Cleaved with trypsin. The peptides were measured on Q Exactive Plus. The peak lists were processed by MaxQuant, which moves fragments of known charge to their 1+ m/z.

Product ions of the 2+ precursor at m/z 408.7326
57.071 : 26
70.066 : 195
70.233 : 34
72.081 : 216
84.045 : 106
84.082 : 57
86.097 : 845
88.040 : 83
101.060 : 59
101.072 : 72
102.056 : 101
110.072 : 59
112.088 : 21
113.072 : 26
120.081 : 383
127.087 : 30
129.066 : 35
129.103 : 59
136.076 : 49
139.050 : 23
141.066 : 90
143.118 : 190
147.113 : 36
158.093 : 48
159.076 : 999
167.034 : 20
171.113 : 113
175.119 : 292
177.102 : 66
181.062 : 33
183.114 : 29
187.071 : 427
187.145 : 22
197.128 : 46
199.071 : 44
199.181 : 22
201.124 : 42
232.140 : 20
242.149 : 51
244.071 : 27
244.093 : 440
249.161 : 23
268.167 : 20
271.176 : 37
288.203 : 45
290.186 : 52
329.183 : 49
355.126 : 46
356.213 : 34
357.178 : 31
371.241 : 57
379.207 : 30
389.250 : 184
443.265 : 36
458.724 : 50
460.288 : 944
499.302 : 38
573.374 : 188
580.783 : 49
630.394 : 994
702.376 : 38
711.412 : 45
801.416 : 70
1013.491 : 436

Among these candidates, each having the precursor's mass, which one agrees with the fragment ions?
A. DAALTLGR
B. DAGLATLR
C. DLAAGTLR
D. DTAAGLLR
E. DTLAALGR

B, namely DAGLATLR.

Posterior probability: 0.99
Fragment assignments:
mz,ion
86.10,imm L/I
88.04,a1
101.07,internal AG-28
112.09,imm R-17
129.07,internal AG
143.12,internal GL-28
158.09,y1-17
159.08,a2
171.11,internal GL
175.12,y1
187.07,b2
242.15,internal AGL
244.09,b3
271.18,y2-17
288.20,y2
329.18,a4
357.18,b4
371.24,y3-18
389.25,y3
443.27,y4-17
460.29,y4
573.37,y5
630.39,y6